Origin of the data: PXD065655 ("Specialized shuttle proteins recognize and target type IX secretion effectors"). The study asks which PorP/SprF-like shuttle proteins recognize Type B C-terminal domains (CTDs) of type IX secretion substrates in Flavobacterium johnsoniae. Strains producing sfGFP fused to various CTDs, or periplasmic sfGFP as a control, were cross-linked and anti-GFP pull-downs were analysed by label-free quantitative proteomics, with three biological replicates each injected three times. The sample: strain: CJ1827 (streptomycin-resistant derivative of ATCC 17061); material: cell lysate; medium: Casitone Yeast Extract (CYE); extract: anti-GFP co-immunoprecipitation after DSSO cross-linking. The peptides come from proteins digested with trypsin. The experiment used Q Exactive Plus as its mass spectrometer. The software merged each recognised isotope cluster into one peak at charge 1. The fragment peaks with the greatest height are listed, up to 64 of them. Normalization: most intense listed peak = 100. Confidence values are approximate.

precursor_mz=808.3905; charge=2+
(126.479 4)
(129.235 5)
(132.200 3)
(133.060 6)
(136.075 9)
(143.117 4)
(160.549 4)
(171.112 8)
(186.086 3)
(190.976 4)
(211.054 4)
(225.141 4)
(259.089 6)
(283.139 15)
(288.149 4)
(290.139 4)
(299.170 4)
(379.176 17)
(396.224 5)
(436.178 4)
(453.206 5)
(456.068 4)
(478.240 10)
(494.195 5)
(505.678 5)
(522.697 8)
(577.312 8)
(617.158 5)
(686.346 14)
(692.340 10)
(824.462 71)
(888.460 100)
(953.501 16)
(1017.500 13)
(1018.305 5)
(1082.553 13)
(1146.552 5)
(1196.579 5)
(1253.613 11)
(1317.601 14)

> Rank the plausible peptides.
VAQGNEEPVDVVGM(+15.99)R, probability 99%

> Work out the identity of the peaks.
y8 (888.46), y8-CH4SO (824.46), y3 (379.18), y9-CH4SO (953.50), y12 (1317.60), y9 (1017.50), y12-CH4SO (1253.61), y6 (692.34), y4 (478.24), b2 (171.11), y5 (577.31), internal EE (259.09), y10 (1146.55), y11-CH4SO (1196.58), b5-NH3 (453.21), a2 (143.12), b3 (299.17), internal QG (186.09)

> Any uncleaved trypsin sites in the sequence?
None.

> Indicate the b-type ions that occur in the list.
b2 and b3.